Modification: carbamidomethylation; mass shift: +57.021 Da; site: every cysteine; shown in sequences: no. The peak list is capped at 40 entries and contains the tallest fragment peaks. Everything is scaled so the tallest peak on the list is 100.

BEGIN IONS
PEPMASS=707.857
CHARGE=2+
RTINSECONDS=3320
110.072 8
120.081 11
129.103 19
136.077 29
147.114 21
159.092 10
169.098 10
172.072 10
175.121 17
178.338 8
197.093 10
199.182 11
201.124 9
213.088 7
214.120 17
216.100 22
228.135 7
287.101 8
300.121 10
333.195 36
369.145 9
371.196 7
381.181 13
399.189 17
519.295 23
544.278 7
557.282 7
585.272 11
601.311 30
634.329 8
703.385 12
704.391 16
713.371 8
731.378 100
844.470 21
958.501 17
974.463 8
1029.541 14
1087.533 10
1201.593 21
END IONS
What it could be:
1. VNGDANLPDSVWK (very strong, 99%)
PTMs: none
Chemical formula: C62H95N17O21
Monoisotopic mass: 1413.6888 Da
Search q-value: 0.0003
Measured neutral mass: 1413.699 Da
Residues whose order the peaks leave open: V1-N2, G3-D4, S10-V11
Assigned peaks:
* 731.378 = y6+
* 333.195 = y2+
* 519.295 = y4+
* 844.470 = y7+
* 1201.593 = y11+
* 147.114 = y1+
* 129.103 = y1-H2O+
* 958.501 = y8+
* 214.120 = b2+
* 399.189 = internal PDSV
* 1029.541 = y9+
* 585.272 = internal PDSVW
* 172.072 = internal NG
* 197.093 = b2-NH3+
* 159.092 = imm(W)
* 300.121 = internal PDS
* 369.145 = b4-NH3+
* 287.101 = internal NGD
* 713.371 = y6-H2O+
* 634.329 = y5+
* 213.088 = internal PD
* 228.135 = internal NL

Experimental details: Proteins were subjected to digestion with trypsin. Instrument: Orbitrap Fusion Lumos (fragmentation by HCD).